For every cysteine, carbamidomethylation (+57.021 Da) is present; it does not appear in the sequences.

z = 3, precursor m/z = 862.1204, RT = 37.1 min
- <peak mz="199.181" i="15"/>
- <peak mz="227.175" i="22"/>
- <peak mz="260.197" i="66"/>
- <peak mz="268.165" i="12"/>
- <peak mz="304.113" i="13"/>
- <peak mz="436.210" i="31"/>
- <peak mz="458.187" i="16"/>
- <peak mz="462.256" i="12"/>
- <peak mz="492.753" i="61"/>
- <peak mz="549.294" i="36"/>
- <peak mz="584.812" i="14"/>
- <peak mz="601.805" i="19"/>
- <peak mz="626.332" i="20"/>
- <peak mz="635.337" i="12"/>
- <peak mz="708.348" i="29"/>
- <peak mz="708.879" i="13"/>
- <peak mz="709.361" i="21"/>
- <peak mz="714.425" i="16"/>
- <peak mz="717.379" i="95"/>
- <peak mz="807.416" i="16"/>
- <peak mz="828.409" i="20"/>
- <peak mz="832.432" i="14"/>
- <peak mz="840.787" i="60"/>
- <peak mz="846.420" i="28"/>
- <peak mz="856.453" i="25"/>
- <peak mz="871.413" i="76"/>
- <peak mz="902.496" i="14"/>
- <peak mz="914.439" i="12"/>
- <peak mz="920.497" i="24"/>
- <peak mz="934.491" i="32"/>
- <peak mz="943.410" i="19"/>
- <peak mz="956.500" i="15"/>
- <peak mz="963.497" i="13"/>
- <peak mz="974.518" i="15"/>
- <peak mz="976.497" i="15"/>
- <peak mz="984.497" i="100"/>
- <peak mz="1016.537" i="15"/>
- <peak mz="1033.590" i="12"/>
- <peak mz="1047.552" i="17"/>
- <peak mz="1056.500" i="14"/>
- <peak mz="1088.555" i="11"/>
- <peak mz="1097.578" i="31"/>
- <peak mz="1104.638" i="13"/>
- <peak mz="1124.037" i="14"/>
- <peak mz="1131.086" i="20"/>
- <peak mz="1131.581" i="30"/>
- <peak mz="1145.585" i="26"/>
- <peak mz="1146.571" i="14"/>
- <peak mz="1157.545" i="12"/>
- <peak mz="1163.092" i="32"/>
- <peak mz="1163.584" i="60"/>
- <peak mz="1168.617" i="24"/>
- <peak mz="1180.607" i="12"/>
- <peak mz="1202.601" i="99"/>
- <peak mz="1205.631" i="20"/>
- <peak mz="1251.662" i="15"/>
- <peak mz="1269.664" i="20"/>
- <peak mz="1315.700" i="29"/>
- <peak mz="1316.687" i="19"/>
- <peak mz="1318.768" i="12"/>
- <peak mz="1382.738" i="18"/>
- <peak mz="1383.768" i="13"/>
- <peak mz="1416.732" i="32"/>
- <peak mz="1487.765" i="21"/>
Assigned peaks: 199.181 is internal LL-CO, 227.175 is internal LL, 260.197 is y2, 436.210 is b7 2+, 458.187 is internal PSASD, 462.256 is y4, 492.753 is b8 2+, 549.294 is b9 2+, 584.812 is b10 2+, 601.805 is y12 2+, 626.332 is b11-H2O 2+, 635.337 is b11 2+, 708.348 is b6, 717.379 is y7, 807.416 is b7-CH4SO, 828.409 is y8-H2O, 840.787 is parent-CH4SO 3+, 846.420 is y8, 871.413 is b7, 920.497 is b8-CH4SO, 934.491 is b17 2+, 956.500 is y9-H2O, 974.518 is y9, 984.497 is b8, 1088.555 is y10, 1097.578 is b9, 1145.585 is y11, 1168.617 is b10, 1202.601 is y12, 1251.662 is b11-H2O, 1269.664 is b11, 1382.738 is b12, 1416.732 is y14, 1487.765 is y15
Proposed peptide: M[+15.9949]RYVAAYLLATLGGNKEPSASDIK
How sure: 99%
Close rivals: none
Modified residues: oxidation on M1
Mass error: +1.0 ppm
Intensity explained: 68%
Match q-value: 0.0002
Observed mass: 2583.339 Da
Order not shown by the fragments: M1-A6, P18-A20, S21-D22, I23-K24

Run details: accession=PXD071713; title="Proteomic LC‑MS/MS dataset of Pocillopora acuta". The sample was sourced from Pocillopora acuta. The sample: material: whole larvae (pool of 10); time: planula larva. Enzymatic digestion was performed using trypsin. Which instrument and fragmentation? Q Exactive HF and HCD.